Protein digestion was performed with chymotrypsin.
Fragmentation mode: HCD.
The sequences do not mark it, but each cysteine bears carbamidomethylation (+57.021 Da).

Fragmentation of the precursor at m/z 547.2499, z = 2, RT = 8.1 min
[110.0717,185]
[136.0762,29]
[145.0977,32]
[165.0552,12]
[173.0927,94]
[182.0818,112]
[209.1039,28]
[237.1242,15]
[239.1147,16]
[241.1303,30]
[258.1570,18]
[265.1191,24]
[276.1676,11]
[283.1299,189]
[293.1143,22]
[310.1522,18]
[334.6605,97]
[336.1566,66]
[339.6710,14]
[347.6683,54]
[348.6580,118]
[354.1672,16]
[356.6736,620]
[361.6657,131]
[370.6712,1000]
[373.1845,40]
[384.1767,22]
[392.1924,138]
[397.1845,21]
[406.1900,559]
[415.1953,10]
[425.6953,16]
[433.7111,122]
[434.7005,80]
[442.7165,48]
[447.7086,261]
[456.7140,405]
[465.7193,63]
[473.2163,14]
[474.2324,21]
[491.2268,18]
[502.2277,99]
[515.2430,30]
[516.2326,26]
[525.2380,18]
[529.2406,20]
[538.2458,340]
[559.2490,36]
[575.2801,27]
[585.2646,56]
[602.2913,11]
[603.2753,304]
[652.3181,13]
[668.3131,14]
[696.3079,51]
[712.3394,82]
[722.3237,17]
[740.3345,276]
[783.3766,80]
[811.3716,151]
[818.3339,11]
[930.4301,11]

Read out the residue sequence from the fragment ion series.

The precursor ion (m/z 547.2499, charge 2+) has a neutral mass of 1092.485 Da.

The y-ion series, read from the C-terminus, with a start of 19.018 (water plus a proton):
y1 182.0818: +163.0640 = Y
y2 283.1299: +101.0481 = T
y3 354.1672: +71.0373 = A
y4 491.2268: +137.0596 = H
Step from the final y ion to the whole peptide (MH+): 602.27 = a stretch of undetermined residues

Start at 1.007 (a proton) and follow the b series from the N-terminus:
b2 258.1570: +257.1497 = a gap that may be E + K, or R + T (this step gives no order)
b3 373.1845: +115.0275 = a gap consistent with D
b4 502.2277: +129.0432 = E
b5 603.2753: +101.0476 = T
b6 740.3345: +137.0592 = H
b7 811.3716: +71.0371 = A
Step from the final b ion to the whole peptide (MH+ - H2O): 264.11 = a gap that may be T + Y (this step gives no order)

These singly charged ions give only part of the sequence: [257.1497][115.0275]ETHATY.

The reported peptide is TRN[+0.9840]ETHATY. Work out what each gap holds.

TR weighs 257.149, for the gap of 257.1497.
N[+0.9840] weighs 115.027, for the gap of 115.0275.
Whole peptide: calculated 1092.484 Da, measured 1092.485.

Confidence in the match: 0.99
Annotation:
  182.0818 y1
  283.1299 y2
  354.1672 y3
  491.2268 y4
  258.1570 b2
  373.1845 b3
  502.2277 b4
  603.2753 b5
  740.3345 b6
  370.6712 b6++
  811.3716 b7
  406.1900 b7++
  456.7140 b8++
  265.1191 y2-H2O
  336.1566 y3-H2O
  473.2163 y4-H2O
  818.3339 y7-H2O
  241.1303 b2-NH3
  585.2646 b5-H2O
  722.3237 b6-H2O
  361.6657 b6-H2O++
  397.1845 b7-H2O++
  447.7086 b8-H2O++
  474.2324 a4
  575.2801 a5
  712.3394 a6
  783.3766 a7
  538.2458 p-H2O++
  145.0977 AT-CO internal
  173.0927 AT internal
  209.1039 HA internal
  239.1147 TH internal
  310.1522 THA internal
  110.0717 Imm-H
  136.0762 Imm-Y